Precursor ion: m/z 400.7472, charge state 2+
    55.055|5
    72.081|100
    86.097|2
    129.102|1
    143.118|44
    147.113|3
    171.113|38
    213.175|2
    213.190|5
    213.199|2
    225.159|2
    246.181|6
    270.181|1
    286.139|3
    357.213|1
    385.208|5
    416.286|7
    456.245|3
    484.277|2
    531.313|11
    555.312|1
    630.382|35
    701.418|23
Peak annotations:
y1 147.113
y2 246.181
y4 416.286
y5 531.313
y6 630.382
y7 701.418
b2 171.113
b3 270.181
b4 385.208
b6 555.312
y1-H2O 129.102
a2 143.118
a4 357.213
int. AVD 286.139
Imm-V 72.081
Imm-L/I 86.097
Proposed peptide: VAVDGLVK
Estimated confidence: 99%
Mods: none; Calculated mass: 799.4804 Da; Intensity explained: 93%; Cleavages seen: 6 of 7; Protein match: 2,3-bisphosphoglycerate-independent phosphoglycerate mutase (CNAG_06900, J9VL33); Observed mass: 799.480 Da; Residues the ladder does not order: G5-L6

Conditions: Organism of origin: Cryptococcus neoformans VNI. Sample conditions: strain: clinical isolate 2807 (VNI); material: cytoplasmic protein extract of yeast cells; medium: minimal medium. Enzyme used for proteolysis: trypsin. Mass spectrometer used: Q Exactive HF.